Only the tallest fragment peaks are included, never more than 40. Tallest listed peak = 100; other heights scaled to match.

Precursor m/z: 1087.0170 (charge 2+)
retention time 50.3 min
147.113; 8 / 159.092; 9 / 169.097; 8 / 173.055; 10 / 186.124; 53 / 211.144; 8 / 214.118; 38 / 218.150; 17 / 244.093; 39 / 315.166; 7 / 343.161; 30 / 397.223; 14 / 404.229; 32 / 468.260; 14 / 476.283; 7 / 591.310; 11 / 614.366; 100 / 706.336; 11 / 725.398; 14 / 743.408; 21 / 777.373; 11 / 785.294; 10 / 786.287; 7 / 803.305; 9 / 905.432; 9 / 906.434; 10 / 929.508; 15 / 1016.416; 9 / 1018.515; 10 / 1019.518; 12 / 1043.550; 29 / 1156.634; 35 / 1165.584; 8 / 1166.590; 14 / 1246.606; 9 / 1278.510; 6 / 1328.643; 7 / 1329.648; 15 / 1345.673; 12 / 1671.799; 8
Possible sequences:
- NVETDEDN[Deamidated]VINSVEPLWAK: 85%
- NVETDEDNVINSVEPLWAK at M+1: 10%
Precursor mass error: -1.3 ppm
Bonds covered: 11 of 18
Residues the ladder does not order: N1-V2, T4-D7, N8-V9, S12-V13, P15-L16
Matched peaks, taking the likeliest candidate:
| m/z | ion |
|---|---|
| 147.113 | y1+ |
| 218.150 | y2+ |
| 404.229 | y3+ |
| 614.366 | y5+ |
| 743.408 | y6+ |
| 929.508 | y8+ |
| 1043.550 | y9+ |
| 1156.634 | y10+ |
| 214.118 | b2+ |
| 343.161 | b3+ |
| 803.305 | b7+ |
| 725.398 | y6-H2O+ |
| 785.294 | b7-H2O+ |
| 186.124 | a2+ |
| 315.166 | a3+ |
| 211.144 | internal PL |
| 397.223 | internal PLW |
| 468.260 | internal PLWA |
| 159.092 | immonium W |

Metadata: The biological material was derived from Prevotella intermedia ATCC 25611 = DSM 20706. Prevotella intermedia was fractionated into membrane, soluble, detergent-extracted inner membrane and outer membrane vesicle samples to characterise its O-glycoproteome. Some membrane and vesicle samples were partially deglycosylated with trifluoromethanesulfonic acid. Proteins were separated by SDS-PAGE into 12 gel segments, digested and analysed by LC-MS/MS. Enzymatic digestion was performed using trypsin. The measurements were made on Orbitrap Fusion Lumos.